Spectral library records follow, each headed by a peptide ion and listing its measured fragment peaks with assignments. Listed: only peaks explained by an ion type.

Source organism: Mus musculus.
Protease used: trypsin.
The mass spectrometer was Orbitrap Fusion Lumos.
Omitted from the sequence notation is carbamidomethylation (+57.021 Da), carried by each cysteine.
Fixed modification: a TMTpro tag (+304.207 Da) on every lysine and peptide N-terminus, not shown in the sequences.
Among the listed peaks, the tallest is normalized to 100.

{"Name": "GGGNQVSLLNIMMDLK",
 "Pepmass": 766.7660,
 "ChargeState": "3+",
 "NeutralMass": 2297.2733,
 "masses": [101.072, 104.053, 200.141, 201.124, 228.135, 305.217, 341.222, 362.238, 419.258, 451.322, 476.283, 564.405, 590.325, 679.437, 690.389, 718.384, 810.473, 817.445, 886.474, 904.488, 941.524, 1017.565, 1376.779, 1377.762, 1378.762],
 "heights": [12, 10, 10, 11, 19, 36, 12, 15, 24, 100, 22, 47, 32, 31, 10, 79, 38, 41, 50, 37, 23, 19, 8, 17, 19],
 "ann": ["immonium Q", "immonium M", "int(QV-CO)", "int(SL)", "int(QV)", "intact tag", "int(LLN)", "b1", "b2", "y1", "b3", "y2", "b4", "y3", "a5", "b5", "y4", "b6", "b7-H2O", "b7", "y5", "b8", "y9-H2O", "y9-NH3", "y9-NH3 isotope"]}
Chance of being right: 99%

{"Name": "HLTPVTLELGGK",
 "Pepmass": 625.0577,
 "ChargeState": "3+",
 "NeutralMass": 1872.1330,
 "masses": [110.072, 221.642, 228.136, 305.216, 328.708, 414.279, 426.770, 442.276, 451.323, 468.284, 508.341, 533.841, 547.352, 555.358, 565.365, 598.356, 678.456, 807.486],
 "heights": [100, 10, 5, 26, 6, 10, 6, 48, 23, 5, 9, 4, 5, 6, 24, 5, 7, 7],
 "ann": ["immonium H", "b1++", "int(LGG)", "intact tag", "b3++", "a1", "b5++", "b1", "y1", "b6-H2O++", "y2", "b7++", "y3-H2O", "b2", "y3", "b8++", "y4", "y5"]}
Chance of being right: 90%

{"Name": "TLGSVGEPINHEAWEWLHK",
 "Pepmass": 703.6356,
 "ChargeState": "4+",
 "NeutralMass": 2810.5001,
 "masses": [102.055, 110.072, 159.092, 183.150, 187.071, 211.145, 252.111, 267.110, 294.694, 305.216, 325.187, 351.237, 381.154, 406.264, 451.322, 452.194, 519.347, 570.371, 576.370, 588.382, 591.289, 635.408, 637.361, 645.396, 663.404, 701.468, 701.877, 744.464, 761.399, 762.471, 769.914, 770.413, 805.432, 819.495, 827.424, 887.548, 898.472, 920.546, 932.496, 948.538, 963.000, 1016.593, 1202.677, 1272.715, 1273.709],
 "heights": [27, 89, 62, 24, 11, 9, 16, 8, 67, 18, 11, 7, 13, 29, 89, 9, 18, 7, 34, 100, 11, 12, 7, 33, 90, 30, 7, 9, 8, 28, 20, 24, 21, 43, 8, 18, 7, 15, 7, 67, 14, 10, 7, 7, 15],
 "ann": ["immonium E", "immonium H", "immonium W", "int(PI-CO)", "int(GE)", "int(PI)", "int(NH)", "int(HE)", "y2++", "intact tag", "int(PIN)", "y3++", "int(NHE)", "b1", "y1", "int(NHEA)", "b2", "y2-H2O", "b3", "y2", "int(PINHE)", "a4", "y7++", "b4-H2O", "b4", "y3", "y8++", "b5-H2O", "b12-NH3++", "b5", "b12++", "y9++", "b13++", "b6", "y10++", "y4", "b14++", "a7", "y12++", "b7", "b15++", "y5", "y6", "b10", "y7"]}
Chance of being right: 99%